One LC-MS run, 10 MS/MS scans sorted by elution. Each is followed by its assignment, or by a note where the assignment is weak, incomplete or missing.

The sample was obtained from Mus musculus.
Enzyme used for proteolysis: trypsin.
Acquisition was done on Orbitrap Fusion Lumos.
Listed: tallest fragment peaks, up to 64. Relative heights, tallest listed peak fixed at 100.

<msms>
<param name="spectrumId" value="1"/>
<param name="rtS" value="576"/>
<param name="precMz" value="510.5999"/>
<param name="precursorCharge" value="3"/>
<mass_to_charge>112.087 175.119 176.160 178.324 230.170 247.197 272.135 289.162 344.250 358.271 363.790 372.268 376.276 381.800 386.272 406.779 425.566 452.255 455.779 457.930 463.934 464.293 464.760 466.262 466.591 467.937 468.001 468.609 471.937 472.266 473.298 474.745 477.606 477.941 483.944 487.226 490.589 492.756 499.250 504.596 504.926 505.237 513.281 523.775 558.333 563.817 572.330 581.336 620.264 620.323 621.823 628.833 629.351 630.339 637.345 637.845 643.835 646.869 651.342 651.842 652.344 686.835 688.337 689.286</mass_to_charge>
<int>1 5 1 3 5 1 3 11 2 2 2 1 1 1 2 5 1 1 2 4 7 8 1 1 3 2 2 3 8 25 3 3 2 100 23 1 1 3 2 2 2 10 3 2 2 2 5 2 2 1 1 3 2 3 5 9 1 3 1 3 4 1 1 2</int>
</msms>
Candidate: (tmt)-RK(tmt)S(ph)DSENR
Estimated confidence: 99%
PTMs: a TMT 6/10/11-plex tag on the N-terminus, a TMT 6/10/11-plex tag on K2 and phosphorylation on S3 | Calculated mass: 1528.7765 Da | Cleavages seen: 6 of 7 | From protein: AP-3 complex subunit beta-1 (Ap3b1, Q9Z1T1) | Measured neutral mass: 1528.778 Da
Labelled peaks: 112.087 immonium R-NH3; 175.119 y1; 230.170 tag ion; 272.135 y2-NH3; 289.162 y2; 372.268 b2++; 386.272 b1; 406.779 b3-H3PO4++; 464.293 b4-H3PO4++; 477.941 precursor-H3PO4+++; 487.226 y4-H2O; 504.596 precursor-H2O+++; 504.926 precursor-NH3+++; 505.237 y4; 513.281 b4++; 523.775 y7-H3PO4++; 572.330 b6-H3PO4++; 620.264 y5; 629.351 b7-H3PO4++; 689.286 y6-H3PO4

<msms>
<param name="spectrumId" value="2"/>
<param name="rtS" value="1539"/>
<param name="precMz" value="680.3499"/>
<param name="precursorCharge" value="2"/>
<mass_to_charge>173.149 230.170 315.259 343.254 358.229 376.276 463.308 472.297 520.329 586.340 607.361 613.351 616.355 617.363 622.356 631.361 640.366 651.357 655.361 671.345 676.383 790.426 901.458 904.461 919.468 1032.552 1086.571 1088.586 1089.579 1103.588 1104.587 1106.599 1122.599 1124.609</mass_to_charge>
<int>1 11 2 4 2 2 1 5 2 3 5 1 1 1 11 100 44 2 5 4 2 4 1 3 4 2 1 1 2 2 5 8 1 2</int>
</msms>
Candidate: (tmt)-LENS(ph)SGSK(tmt)
Estimated confidence: 98%
PTMs: a TMT 6/10/11-plex tag on the N-terminus, phosphorylation on S4 and a TMT 6/10/11-plex tag on K8 | Calculated mass: 1358.6849 Da | Cleavages seen: 7 of 7 | From protein: Titin (Ttn, A2ASS6) | Measured neutral mass: 1358.685 Da
Labelled peaks: 230.170 tag ion; 315.259 a1; 343.254 b1; 376.276 y1; 463.308 y2; 472.297 b2; 520.329 y3; 586.340 b3; 607.361 y4; 631.361 precursor-H3PO4++; 655.361 b4-H3PO4; 671.345 precursor-H2O++; 676.383 y5-H3PO4; 790.426 y6-H3PO4; 919.468 y7-H3PO4

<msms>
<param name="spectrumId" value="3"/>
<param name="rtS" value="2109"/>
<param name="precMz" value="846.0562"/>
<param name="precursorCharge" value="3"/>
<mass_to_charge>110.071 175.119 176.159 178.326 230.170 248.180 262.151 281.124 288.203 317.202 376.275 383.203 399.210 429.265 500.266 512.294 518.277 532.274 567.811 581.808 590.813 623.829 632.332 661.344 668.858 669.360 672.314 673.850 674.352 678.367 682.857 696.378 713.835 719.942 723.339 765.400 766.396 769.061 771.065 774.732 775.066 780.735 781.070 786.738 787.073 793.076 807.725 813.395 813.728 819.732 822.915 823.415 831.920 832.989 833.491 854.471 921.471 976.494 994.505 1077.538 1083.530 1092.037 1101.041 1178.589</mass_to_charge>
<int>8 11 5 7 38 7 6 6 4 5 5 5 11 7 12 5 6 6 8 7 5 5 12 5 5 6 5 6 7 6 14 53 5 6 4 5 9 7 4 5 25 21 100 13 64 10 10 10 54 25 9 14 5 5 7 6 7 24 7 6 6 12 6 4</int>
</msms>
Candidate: (tmt)-SNS(ph)K(tmt)GC(mmts)VTTPNS(ph)PSLHSR
Estimated confidence: 90%
Other contenders: (tmt)-S(ph)NSK(tmt)GC(mmts)VTTPNS(ph)PSLHSR [5%]
Positional isomers that this scan does not fully resolve.
PTMs: a TMT 6/10/11-plex tag on the N-terminus, phosphorylation on S3, a TMT 6/10/11-plex tag on K4, methylthio (MMTS) blocking on C6 and phosphorylation on S12 | Calculated mass: 2535.1418 Da | Cleavages seen: 6 of 17 | Measured neutral mass: 2535.147 Da
Labelled peaks, assuming the first: 110.071 immonium H; 175.119 y1; 230.170 tag ion; 262.151 y2; 317.202 b1; 383.203 y7-H3PO4++; 399.210 y3; 429.265 b4-H3PO4++; 500.266 b3-H3PO4; 512.294 y4; 532.274 b6-H3PO4++; 581.808 b7-H3PO4++; 632.332 b8-H3PO4++; 672.314 b8-H2O++; 678.367 y6-H2O; 682.857 b9-H3PO4++; 696.378 y6; 713.835 y13-H3PO4++; 765.400 y7-H3PO4; 813.395 precursor-H3PO4+++; 976.494 y9-H3PO4; 994.505 b5-H2O; 1077.538 y10-H3PO4; 1178.589 y11-H3PO4

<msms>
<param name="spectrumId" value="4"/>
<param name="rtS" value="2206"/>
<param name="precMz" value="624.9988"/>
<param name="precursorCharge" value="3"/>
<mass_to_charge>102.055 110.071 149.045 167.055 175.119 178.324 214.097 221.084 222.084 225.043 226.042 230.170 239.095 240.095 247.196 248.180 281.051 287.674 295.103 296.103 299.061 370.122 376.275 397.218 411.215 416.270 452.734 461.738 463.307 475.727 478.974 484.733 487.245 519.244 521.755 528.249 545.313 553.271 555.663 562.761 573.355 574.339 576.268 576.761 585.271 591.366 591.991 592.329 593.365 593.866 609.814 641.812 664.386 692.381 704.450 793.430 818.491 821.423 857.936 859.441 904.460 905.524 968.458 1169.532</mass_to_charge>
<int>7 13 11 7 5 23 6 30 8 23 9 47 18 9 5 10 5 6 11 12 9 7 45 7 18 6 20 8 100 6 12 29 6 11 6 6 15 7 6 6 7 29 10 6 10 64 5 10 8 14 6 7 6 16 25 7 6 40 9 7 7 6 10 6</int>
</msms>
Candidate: (ac)-TGK(tmt)T(ph)QTSNITNK(tmt)
Estimated confidence: 50%
Other contenders: (ac)-T(ph)GK(tmt)TQTSNITNK(tmt) [40%]
Positional isomers that this scan does not fully resolve.
From protein: RNA-binding Raly-like protein (Ralyl, Q8BTF8) | Measured neutral mass: 1871.975 Da
Labelled peaks, assuming the first: 230.170 tag ion; 287.674 y3-NH3++; 376.275 y1; 475.727 b6-H2O++; 484.733 b6++; 519.244 b7-H2O++; 528.249 b7++; 573.355 y3-H2O; 574.339 y3-NH3; 576.268 b8-H2O++; 576.761 b8-NH3++; 585.271 b8++; 591.366 y3; 592.329 precursor-H3PO4+++; 641.812 b9++; 704.450 y4; 818.491 y5; 905.524 y6; 968.458 b6; 1169.532 b8

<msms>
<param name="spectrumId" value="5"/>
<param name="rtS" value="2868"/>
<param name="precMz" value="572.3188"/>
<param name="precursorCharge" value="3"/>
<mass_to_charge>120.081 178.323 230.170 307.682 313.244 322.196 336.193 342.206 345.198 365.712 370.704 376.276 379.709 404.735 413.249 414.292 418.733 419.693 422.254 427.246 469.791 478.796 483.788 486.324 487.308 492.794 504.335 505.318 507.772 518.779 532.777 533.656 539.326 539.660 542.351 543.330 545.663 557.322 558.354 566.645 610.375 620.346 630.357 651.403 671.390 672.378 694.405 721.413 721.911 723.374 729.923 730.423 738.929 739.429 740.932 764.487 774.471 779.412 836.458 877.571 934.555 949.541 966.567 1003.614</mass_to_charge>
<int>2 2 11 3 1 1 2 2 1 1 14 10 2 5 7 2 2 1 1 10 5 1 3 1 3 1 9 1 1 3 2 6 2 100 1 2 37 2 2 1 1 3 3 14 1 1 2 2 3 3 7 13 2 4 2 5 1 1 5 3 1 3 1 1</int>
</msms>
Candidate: (tmt)-NNRGS(ph)LLFQK(tmt)
Estimated confidence: 99%
PTMs: a TMT 6/10/11-plex tag on the N-terminus, phosphorylation on S5 and a TMT 6/10/11-plex tag on K10 | Calculated mass: 1713.9333 Da | Cleavages seen: 7 of 9 | From protein: Myozenin-3 (Myoz3, Q8R4E4) | Measured neutral mass: 1713.935 Da
Labelled peaks: 120.081 immonium F; 230.170 tag ion; 307.682 b3++; 336.193 b4++; 370.704 b5-H3PO4++; 376.276 y1; 419.693 b5++; 427.246 b6-H3PO4++; 483.788 b7-H3PO4++; 486.324 y2-H2O; 487.308 y2-NH3; 504.335 y2; 532.777 b7++; 539.660 precursor-H3PO4+++; 557.322 b8-H3PO4++; 566.645 precursor-NH3+++; 620.346 y8-H2O++; 651.403 y3; 764.487 y4; 877.571 y5; 966.567 b7-H3PO4; 1003.614 y7-H3PO4

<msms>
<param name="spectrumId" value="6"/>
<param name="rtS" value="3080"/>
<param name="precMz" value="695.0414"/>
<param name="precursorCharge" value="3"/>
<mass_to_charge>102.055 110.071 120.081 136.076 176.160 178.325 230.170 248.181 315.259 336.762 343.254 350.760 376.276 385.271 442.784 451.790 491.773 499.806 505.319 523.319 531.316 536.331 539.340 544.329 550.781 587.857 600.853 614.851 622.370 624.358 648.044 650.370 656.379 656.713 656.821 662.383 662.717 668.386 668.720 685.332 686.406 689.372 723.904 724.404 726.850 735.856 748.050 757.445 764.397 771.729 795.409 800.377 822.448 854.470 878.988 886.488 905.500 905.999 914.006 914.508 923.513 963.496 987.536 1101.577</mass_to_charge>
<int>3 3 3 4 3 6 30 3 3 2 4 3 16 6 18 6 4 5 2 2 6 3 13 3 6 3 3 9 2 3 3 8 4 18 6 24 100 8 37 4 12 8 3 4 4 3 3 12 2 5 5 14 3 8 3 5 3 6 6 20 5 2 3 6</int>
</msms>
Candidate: (tmt)-LK(tmt)S(ph)DNTEAFYK(tmt)
Estimated confidence: 99%
PTMs: a TMT 6/10/11-plex tag on the N-terminus, a TMT 6/10/11-plex tag on K2, phosphorylation on S3 and a TMT 6/10/11-plex tag on K11 | Calculated mass: 2082.1007 Da | Cleavages seen: 9 of 10 | From protein: DnaJ homolog subfamily C member 3 (Dnajc3, Q91YW3) | Measured neutral mass: 2082.102 Da
Labelled peaks: 102.055 immonium E; 120.081 immonium F; 136.076 immonium Y; 230.170 tag ion; 315.259 a1; 343.254 b1; 350.760 b2++; 376.276 y1; 385.271 b3-H3PO4++; 442.784 b4-H3PO4++; 491.773 b4++; 499.806 b5-H3PO4++; 539.340 y2; 614.851 b7-H3PO4++; 650.370 b8-H3PO4++; 662.383 precursor-H3PO4+++; 686.406 y3; 689.372 precursor-NH3+++; 723.904 b9-H3PO4++; 724.404 b9-H3PO4++ isotope; 757.445 y4; 886.488 y5; 987.536 y6; 1101.577 y7

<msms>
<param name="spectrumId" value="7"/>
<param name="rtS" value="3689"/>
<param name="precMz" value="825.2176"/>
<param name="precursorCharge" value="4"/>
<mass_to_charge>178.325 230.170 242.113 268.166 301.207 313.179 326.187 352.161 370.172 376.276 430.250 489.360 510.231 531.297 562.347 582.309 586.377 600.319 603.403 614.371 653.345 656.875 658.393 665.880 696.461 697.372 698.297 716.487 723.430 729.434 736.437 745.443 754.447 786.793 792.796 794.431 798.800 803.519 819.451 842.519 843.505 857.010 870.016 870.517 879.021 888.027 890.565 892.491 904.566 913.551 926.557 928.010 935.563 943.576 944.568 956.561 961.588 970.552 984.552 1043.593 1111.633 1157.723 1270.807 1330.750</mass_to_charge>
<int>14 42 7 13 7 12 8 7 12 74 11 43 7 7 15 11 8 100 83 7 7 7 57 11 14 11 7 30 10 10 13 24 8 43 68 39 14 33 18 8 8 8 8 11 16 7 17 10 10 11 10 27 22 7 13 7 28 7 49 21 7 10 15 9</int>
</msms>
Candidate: (tmt)-AETS(ph)PPPVAAK(tmt)PVALPGSQGTSLNLK(tmt)
Estimated confidence: 95%
PTMs: a TMT 6/10/11-plex tag on the N-terminus, phosphorylation on S4, a TMT 6/10/11-plex tag on K11 and a TMT 6/10/11-plex tag on K26 | Calculated mass: 3296.8354 Da | Cleavages seen: 15 of 25 | From protein: Cordon-bleu protein-like 1 (Cobll1, Q3UMF0) | Measured neutral mass: 3296.841 Da
Labelled peaks: 230.170 tag ion; 242.113 int. PGS; 268.166 int. PVA; 301.207 b1; 370.172 int. PGSQ; 376.276 y1; 430.250 b2; 489.360 y2; 531.297 b3; 586.377 y3-NH3; 600.319 b4-H3PO4; 603.403 y3; 656.875 y11-H2O++; 665.880 y11++; 696.461 int. PVAAK(tmt); 697.372 b5-H3PO4; 698.297 b4; 716.487 y4; 745.443 b11-H3PO4++; 794.431 b11++; 803.519 y5; 843.505 b13-H3PO4++; 879.021 b14-H3PO4++; 892.491 b13++; 904.566 y6; 928.010 b14++; 935.563 b15-H3PO4++; 943.576 y7-H2O; 944.568 y7-NH3; 961.588 y7; 984.552 b15++; 1330.750 y11

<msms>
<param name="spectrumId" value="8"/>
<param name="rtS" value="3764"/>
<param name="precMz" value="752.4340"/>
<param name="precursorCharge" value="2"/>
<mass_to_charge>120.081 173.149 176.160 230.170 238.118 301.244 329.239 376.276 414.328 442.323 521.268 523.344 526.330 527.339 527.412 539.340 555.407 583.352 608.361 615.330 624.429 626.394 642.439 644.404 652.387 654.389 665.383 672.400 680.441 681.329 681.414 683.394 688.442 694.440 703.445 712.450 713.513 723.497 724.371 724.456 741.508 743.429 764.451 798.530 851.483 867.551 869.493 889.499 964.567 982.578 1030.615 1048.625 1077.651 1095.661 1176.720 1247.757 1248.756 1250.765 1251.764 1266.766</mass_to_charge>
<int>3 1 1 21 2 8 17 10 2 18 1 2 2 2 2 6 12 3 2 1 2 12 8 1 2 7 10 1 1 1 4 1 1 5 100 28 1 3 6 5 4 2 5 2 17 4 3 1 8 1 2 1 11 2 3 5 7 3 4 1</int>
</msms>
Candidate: (tmt)-VLISVGS(ph)YK(tmt)
Estimated confidence: 99%
PTMs: a TMT 6/10/11-plex tag on the N-terminus, phosphorylation on S7 and a TMT 6/10/11-plex tag on K9 | Calculated mass: 1502.8515 Da | Cleavages seen: 8 of 8 | From protein: Guanine nucleotide exchange protein SMCR8 (Smcr8, Q3UMB5) | Measured neutral mass: 1502.853 Da
Labelled peaks: 230.170 tag ion; 301.244 a1; 329.239 b1; 376.276 y1; 414.328 a2; 442.323 b2; 527.412 a3; 539.340 y2; 555.407 b3; 608.361 y3-H3PO4; 624.429 b4-H2O; 642.439 b4; 665.383 y4-H3PO4; 703.445 precursor-H3PO4++; 713.513 a5; 723.497 b5-H2O; 741.508 b5; 743.429 precursor-H2O++; 764.451 y5-H3PO4; 798.530 b6; 851.483 y6-H3PO4; 867.551 b7-H3PO4; 964.567 y7-H3PO4; 1030.615 b8-H3PO4; 1077.651 y8-H3PO4

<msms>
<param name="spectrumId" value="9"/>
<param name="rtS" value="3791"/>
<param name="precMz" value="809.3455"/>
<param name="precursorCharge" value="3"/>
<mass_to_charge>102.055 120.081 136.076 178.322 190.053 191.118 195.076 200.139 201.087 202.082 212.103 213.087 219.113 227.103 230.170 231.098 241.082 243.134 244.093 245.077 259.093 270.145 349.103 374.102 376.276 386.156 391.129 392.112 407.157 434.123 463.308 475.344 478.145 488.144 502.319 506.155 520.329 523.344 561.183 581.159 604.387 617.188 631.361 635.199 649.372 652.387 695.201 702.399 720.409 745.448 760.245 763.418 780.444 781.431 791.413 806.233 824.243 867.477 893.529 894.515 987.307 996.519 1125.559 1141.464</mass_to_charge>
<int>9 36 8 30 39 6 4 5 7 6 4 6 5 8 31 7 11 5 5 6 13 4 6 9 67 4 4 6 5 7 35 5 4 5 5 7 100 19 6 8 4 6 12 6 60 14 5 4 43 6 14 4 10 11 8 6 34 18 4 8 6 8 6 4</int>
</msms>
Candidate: (ac)-M(ox)EDM(ox)NEYSNIEEFAEGSK(tmt)
Estimated confidence: 99%
PTMs: acetylation on the N-terminus, oxidation on M1, oxidation on M4 and a TMT 6/10/11-plex tag on K18 | Calculated mass: 2425.0140 Da | Cleavages seen: 14 of 17 | From protein: Heterogeneous nuclear ribonucleoprotein D-like (Hnrnpdl, Q9Z130) | Measured neutral mass: 2425.015 Da
Labelled peaks: 102.055 immonium E; 120.081 immonium F; 136.076 immonium Y; 190.053 b1; 191.118 int. FA-CO; 201.087 int. AE; 202.082 int. SN; 219.113 int. FA; 230.170 tag ion; 231.098 int. EE-CO; 241.082 int. EE-H2O; 243.134 int. IE; 244.093 int. NE; 245.077 int. ED; 259.093 int. EE; 374.102 int. EDM(ox)-H2O; 376.276 y1; 391.129 int. M(ox)NE; 392.112 int. EDM(ox); 407.157 int. NEY; 434.123 b3; 463.308 y2; 502.319 y3-H2O; 506.155 int. EDM(ox)N; 520.329 y3; 581.159 b4; 631.361 y4-H2O; 649.372 y4; 695.201 b5; 702.399 y5-H2O; 720.409 y5; 760.245 b6-CH4SO; 806.233 b6-H2O; 824.243 b6; 867.477 y6; 987.307 b7; 996.519 y7; 1125.559 y8

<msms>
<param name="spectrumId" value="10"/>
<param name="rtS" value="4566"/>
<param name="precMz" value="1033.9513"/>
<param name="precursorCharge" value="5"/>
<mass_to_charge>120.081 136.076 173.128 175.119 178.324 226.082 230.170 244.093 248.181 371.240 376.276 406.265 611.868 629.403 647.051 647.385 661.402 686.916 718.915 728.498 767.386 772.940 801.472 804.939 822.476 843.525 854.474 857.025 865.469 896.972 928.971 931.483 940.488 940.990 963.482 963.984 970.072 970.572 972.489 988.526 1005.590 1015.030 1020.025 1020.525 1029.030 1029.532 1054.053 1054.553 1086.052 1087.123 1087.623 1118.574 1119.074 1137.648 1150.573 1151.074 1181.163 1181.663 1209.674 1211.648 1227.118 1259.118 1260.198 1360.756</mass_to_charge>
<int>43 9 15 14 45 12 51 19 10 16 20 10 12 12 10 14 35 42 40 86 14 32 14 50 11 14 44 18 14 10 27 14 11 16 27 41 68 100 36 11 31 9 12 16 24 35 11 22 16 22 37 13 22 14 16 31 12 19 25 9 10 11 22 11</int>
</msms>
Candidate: (tmt)-M(ox)FIIDK(tmt)VDGDVC(mmts)SLNEFSITGSTYAPEGEVLK(tmt)NDK(tmt)PVR
Estimated confidence: 99%
PTMs: a TMT 6/10/11-plex tag on the N-terminus, oxidation on M1, a TMT 6/10/11-plex tag on K6, methylthio (MMTS) blocking on C12, a TMT 6/10/11-plex tag on K32 and a TMT 6/10/11-plex tag on K35 | Calculated mass: 5164.6946 Da | Cleavages seen: 23 of 37 | From protein: Sarcoplasmic/endoplasmic reticulum calcium ATPase 1 (Atp2a1, Q8R429) | Measured neutral mass: 5164.720 Da
Labelled peaks: 120.081 immonium F; 136.076 immonium Y; 175.119 y1; 226.082 int. NE-H2O; 230.170 tag ion; 244.093 int. NE; 371.240 y3; 611.868 b6++; 647.051 y13+++; 647.385 y13+++ isotope; 661.402 b7++; 718.915 b8++; 728.498 y4; 801.472 b5-CH4SO; 804.939 b10++; 843.525 y5; 854.474 b11++; 857.025 y11++; 865.469 b5; 928.971 b12++; 963.482 b13-H2O++; 963.984 b13-H2O++ isotope; 970.072 y13++; 970.572 y13++ isotope; 972.489 b13++; 1005.590 y14++; 1020.025 b14-H2O++; 1020.525 b14-NH3++; 1029.030 b14++; 1029.532 b14++ isotope; 1086.052 b15++; 1087.123 y15++; 1087.623 y15++ isotope; 1137.648 y16++; 1150.573 b16++; 1151.074 b16++ isotope; 1181.163 y17++; 1181.663 y17++ isotope; 1209.674 y18++; 1259.118 b18-NH3++; 1260.198 y19++